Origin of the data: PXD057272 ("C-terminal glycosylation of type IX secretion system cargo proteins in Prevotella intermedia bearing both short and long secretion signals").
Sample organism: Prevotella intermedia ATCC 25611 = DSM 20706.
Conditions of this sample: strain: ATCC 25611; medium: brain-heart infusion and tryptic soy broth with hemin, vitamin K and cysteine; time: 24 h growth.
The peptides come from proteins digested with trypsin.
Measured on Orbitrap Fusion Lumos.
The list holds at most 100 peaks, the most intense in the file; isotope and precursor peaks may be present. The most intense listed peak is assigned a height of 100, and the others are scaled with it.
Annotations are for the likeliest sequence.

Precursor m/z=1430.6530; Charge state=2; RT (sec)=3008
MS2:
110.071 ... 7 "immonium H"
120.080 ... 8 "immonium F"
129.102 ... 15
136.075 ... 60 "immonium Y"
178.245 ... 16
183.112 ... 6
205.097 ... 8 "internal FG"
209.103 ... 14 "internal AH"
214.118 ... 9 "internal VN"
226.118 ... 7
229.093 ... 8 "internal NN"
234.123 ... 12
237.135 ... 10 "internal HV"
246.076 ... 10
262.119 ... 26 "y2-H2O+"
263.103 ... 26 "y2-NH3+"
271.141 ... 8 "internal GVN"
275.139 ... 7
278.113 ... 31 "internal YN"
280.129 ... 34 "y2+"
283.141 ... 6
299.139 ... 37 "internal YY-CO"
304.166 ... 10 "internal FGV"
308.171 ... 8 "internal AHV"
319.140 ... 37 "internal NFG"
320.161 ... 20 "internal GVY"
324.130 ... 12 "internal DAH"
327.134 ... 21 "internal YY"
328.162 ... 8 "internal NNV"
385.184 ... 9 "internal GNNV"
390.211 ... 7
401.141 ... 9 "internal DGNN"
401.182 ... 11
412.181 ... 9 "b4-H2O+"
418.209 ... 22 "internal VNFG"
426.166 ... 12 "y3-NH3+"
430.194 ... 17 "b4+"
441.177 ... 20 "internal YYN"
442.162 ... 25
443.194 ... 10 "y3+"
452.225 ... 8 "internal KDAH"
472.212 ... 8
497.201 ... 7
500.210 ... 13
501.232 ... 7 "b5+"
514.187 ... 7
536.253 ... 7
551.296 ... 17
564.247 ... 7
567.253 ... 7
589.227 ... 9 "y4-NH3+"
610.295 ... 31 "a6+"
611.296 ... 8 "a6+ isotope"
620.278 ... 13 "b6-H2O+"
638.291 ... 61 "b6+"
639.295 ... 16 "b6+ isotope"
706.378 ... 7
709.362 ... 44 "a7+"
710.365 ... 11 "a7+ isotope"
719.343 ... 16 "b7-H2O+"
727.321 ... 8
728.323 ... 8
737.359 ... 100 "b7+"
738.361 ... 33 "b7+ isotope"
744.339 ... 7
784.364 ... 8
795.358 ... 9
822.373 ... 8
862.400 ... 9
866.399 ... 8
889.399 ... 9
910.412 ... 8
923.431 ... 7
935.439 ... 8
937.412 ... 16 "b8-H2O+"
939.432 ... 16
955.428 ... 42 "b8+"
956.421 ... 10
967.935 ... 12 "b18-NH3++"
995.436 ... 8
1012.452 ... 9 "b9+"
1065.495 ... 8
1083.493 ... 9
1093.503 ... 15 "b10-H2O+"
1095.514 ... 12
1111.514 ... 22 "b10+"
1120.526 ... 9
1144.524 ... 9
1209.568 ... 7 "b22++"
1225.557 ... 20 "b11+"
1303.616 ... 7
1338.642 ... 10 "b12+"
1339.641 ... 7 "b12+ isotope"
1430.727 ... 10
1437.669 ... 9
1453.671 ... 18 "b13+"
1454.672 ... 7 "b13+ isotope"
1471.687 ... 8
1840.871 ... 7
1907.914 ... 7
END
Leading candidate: ADKDAHVW[+31.9898]GVNLDGNNVNFGVYYNF
Certainty: fairly high, 90%
Other candidates: n/a
Mods: dioxidation on W8
Molecular formula: C129H178N34O41
Calculated monoisotopic mass: 2859.2889 Da
Share of listed intensity explained: 71%
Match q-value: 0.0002